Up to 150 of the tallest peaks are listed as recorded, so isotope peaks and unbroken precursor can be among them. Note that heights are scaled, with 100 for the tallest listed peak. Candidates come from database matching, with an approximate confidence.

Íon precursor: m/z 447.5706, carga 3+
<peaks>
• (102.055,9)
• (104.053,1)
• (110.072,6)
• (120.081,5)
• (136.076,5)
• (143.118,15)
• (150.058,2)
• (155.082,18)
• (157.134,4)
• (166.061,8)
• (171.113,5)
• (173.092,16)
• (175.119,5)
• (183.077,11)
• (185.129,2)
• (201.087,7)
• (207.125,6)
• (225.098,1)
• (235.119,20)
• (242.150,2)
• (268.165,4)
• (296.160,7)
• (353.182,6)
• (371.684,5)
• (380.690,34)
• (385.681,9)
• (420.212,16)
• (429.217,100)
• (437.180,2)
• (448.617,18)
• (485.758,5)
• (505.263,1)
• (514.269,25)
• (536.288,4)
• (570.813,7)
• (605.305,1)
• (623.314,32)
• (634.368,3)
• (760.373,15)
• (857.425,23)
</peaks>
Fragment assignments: y1 (175.12); y4 (536.29); y5 (623.31); y6 (760.37); y6^2 (380.69); y7 (857.43); y7^2 (429.22); y8^2 (485.76); y9^2 (514.27); y10^2 (570.81); b2 (201.09); y5-18 (605.31); y6-18^2 (371.68); y7-18^2 (420.21); y9-18^2 (505.26); b2-18 (183.08); b3-18 (296.16); b4-18 (353.18); a1 (102.06); a2 (173.09); int LG-28 (143.12); int AL-28 (157.13); int LG (171.11); int AL (185.13); int PH-28 (207.13); int HS (225.10); int PH (235.12); int ALG (242.15); int GLP (268.17); int PHSD (437.18); immonium H (110.07); immonium F (120.08)
Sequence: EALGLPHSDVFR
Confidence in the match: 0.99
PTMs: none | Molecular formula: C60H93N17O18 | Monoisotopic mass: 1339.6884 Da | Error: +1.1 ppm | Share of listed intensity explained: 86% | Bonds covered: 8 of 11 | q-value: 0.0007 | Order taken from the database: E1-A2, D9-F11

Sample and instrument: Enzymatic digestion was performed using trypsin. Acquired on Q Exactive.